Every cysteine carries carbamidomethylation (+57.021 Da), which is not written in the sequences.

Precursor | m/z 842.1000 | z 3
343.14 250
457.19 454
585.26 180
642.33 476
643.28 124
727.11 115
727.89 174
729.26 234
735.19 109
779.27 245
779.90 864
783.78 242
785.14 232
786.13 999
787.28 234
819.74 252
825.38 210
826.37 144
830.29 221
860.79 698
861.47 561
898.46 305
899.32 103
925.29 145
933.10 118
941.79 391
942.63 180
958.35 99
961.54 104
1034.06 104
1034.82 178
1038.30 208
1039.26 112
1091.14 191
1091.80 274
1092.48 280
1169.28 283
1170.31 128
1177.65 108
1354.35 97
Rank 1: VAPDQVSEVIMGQVLTAGSGQNPAR, 99%
Modified residues: none
Monoisotopic mass: 2523.2751 Da
Explained intensity: 60%
Bond coverage: 11 of 24
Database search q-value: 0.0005
Measured neutral mass: 2523.278 Da
Peaks accounted for:
343.14 250 y3
457.19 454 y4
585.26 180 y5
642.33 476 y6
643.28 124 y6 13C
727.11 115 b14++
727.89 174 ?
729.26 234 y7
735.19 109 ?
779.27 245 ?
779.90 864 ?
783.78 242 b15++
785.14 232 ?
786.13 999 y8
787.28 234 y8 13C
819.74 252 ?
825.38 210 b16-H2O++
826.37 144 ?
830.29 221 ?
860.79 698 b17-H2O++
861.47 561 ?
898.46 305 b18++
899.32 103 ?
925.29 145 b9
933.10 118 b19-H2O++
941.79 391 b19++
942.63 180 ?
958.35 99 y10
961.54 104 b20-H2O++
1034.06 104 ?
1034.82 178 b21++
1038.30 208 b10
1039.26 112 b10 13C
1091.14 191 ?
1091.80 274 b22++
1092.48 280 ?
1169.28 283 ?
1170.31 128 ?
1177.65 108 y23++
1354.35 97 ?

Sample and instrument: For digestion, trypsin was used. These spectra were measured on LTQ Orbitrap. Fragment masses are of low resolution, good to about 0.5 m/z.